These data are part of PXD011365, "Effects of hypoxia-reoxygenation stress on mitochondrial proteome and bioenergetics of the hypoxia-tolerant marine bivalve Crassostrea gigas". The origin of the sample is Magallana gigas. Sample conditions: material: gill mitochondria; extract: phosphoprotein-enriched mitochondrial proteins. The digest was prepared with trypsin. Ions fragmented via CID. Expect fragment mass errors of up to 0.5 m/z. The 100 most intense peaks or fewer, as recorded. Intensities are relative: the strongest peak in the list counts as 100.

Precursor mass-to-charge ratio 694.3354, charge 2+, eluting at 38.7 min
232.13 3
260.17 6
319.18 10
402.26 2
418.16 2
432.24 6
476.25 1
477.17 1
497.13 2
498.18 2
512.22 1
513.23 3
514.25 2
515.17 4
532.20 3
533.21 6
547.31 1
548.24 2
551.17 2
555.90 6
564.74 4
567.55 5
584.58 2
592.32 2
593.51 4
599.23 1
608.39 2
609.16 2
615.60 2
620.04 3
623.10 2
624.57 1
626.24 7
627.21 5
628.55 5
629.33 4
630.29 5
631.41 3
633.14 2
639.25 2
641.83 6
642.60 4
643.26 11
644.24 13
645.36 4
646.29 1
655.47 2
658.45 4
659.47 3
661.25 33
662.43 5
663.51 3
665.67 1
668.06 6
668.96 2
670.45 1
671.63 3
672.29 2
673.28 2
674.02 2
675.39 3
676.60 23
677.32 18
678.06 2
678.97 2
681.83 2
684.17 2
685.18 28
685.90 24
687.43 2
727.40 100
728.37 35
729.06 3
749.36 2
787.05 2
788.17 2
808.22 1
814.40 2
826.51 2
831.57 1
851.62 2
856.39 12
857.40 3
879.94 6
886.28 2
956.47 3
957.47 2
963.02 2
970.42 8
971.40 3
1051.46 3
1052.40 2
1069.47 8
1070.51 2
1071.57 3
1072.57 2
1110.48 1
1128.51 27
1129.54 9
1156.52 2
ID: MQGTNEPPTISGR, 99%
PTMs: none
Monoisotopic mass: 1386.6562 Da
Error: +0.1 ppm
Explained intensity: 61%
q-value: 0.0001
Source protein: Uncharacterized protein (A0A8W8HLD2)
Residues: 1-13
Protein's organism: Magallana gigas
Observed mass: 1386.656 Da
Residues whose order the peaks leave open: M1-Q2, G12-R13
Peak annotations: 260.17 b2; 319.18 y3; 418.16 b4; 432.24 y4; 515.17 b5-NH3; 532.20 b5; 533.21 y5; 564.74 y11^2; 630.29 y6; 643.26 b6-H2O; 644.24 b6-NH3; 645.36 b6-NH3 isotope; 661.25 b6; 662.43 b6 isotope; 685.18 parent-H2O^2; 727.40 y7; 728.37 y7 isotope; 856.39 y8; 857.40 y8 isotope; 956.47 b9; 957.47 b9 isotope; 970.42 y9; 971.40 y9 isotope; 1051.46 b10-H2O; 1069.47 b10; 1070.51 b10 isotope; 1071.57 y10; 1072.57 y10 isotope; 1128.51 y11; 1129.54 y11 isotope; 1156.52 b11